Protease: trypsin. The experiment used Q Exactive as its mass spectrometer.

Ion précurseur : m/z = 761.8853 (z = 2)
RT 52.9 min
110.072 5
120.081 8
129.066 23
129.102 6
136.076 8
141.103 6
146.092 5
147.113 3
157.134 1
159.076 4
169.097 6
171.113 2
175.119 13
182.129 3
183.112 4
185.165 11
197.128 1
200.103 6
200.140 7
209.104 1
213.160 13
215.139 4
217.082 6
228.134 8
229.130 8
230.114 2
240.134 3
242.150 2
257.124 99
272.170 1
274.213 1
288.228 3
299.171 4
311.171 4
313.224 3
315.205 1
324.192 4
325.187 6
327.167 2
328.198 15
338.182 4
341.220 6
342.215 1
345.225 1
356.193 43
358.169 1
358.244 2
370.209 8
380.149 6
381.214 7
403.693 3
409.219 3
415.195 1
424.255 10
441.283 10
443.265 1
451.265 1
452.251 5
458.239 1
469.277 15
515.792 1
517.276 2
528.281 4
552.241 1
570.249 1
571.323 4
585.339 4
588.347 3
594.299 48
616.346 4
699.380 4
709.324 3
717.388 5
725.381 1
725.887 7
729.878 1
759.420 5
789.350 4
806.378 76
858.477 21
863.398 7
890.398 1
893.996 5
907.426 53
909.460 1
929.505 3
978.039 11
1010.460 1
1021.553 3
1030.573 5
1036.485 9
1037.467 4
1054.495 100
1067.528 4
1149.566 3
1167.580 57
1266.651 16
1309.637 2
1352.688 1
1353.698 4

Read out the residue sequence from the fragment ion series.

The precursor sits at m/z 761.8853 with charge 2+, so the neutral mass is 1521.756 Da.

Start at 19.018 (water plus a proton) and follow the y series from the C-terminus:
y1 175.119: +156.101 = R
y2 338.182: +163.063 = Y
y3 409.219: +71.037 = A
y5 594.299: +185.080 = a gap (could be A + N, or G + Q, in either order)
y6 709.324: +115.025 = D
y7 806.378: +97.054 = P
y8 907.426: +101.048 = T
y9 1054.495: +147.069 = F
y10 1167.580: +113.085 = L/I
y11 1266.651: +99.071 = V
End of the y ladder to MH+: 256.11 = a mass that would fit Q + Q

Reading from the N-terminal end, the b series starts at a proton (1.007):
b? 129.066: +128.059 = a gap (could be Q, or A + G, in either order)
b? 257.124: +128.058 = Q
b? 356.193: +99.069 = V
b? 469.277: +113.084 = L/I
b? 616.346: +147.069 = F
b? 717.388: +101.042 = T

So far the sequence reads <gap 128.059>QVLFTPD<gap 185.080>AYR, with masses in place of the unread parts. Each L may be isoleucine.

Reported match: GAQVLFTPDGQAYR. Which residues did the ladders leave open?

128.059 = GA (calculated 128.059)
185.080 = GQ (calculated 185.080)
The whole peptide comes to 1521.758 Da, against 1521.756 measured.

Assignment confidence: 0.99
Peak assignments: {"y9": 1054.495, "b3": 257.124, "y7": 806.378, "y10": 1167.580, "y8": 907.426, "y5": 594.299, "b4": 356.193, "b2": 129.066, "y11": 1266.651, "b5": 469.277, "a4": 328.198, "y1": 175.119, "int VL": 213.160, "int VL-28": 185.165, "a5": 441.283, "y9-18": 1036.485, "int QV": 228.134, "immonium Y": 136.076, "a3": 229.130, "immonium F": 120.081, "int QV-28": 200.140, "int QVL": 341.220, "int AQ": 200.103, "b5-17": 452.251, "b7": 717.388, "y2": 338.182, "y7-17": 789.350, "b6": 616.346, "b7-18": 699.380, "y9-17": 1037.467, "int AQV": 299.171, "y6": 709.324, "y10-18": 1149.566, "a6": 588.347, "y7^2+": 403.693, "y3": 409.219, "y8-17": 890.398, "b5-18": 451.265}